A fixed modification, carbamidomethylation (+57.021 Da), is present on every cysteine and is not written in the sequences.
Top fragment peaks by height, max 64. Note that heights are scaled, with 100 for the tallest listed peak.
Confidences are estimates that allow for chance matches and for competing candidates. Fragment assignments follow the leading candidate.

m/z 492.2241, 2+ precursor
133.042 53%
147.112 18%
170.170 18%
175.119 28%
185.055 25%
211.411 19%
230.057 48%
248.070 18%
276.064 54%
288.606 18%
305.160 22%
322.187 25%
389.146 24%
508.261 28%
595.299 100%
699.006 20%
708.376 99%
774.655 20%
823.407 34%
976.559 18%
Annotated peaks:
175.119 → y(1)+ +R
322.187 → y(2)+ +F
508.261 → y(3)+ +W
595.299 → y(4)+ +S
708.376 → y(5)+ +L
823.407 → y(6)+ +D
276.064 → b(2)+ +CD
389.146 → b(3)+ +L
305.160 → y(2)-NH3+
133.042 → a(1)+
248.070 → a(2)+
Shortlist:
1. CDLSWFR	0.99
Monoisotopic mass: 982.4331 Da | Error: +0.6 ppm | Explained intensity: 70% | Backbone bonds with an ion: 6 of 6 | Source protein: RRM domain-containing protein (melo-1, Q9U202) | Position in protein: 120-126 | Protein's organism: Caenorhabditis elegans | Precursor neutral mass: 982.434 Da

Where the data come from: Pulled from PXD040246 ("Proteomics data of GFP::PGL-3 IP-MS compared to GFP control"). Material from Caenorhabditis elegans was analysed. Experimental condition: material: embryos; treatment: heat stress (26 °C); extract: GFP-Trap immunoprecipitation. The digest was prepared with trypsin. Fragment spectra were generated by HCD and measured on Orbitrap Exploris 480.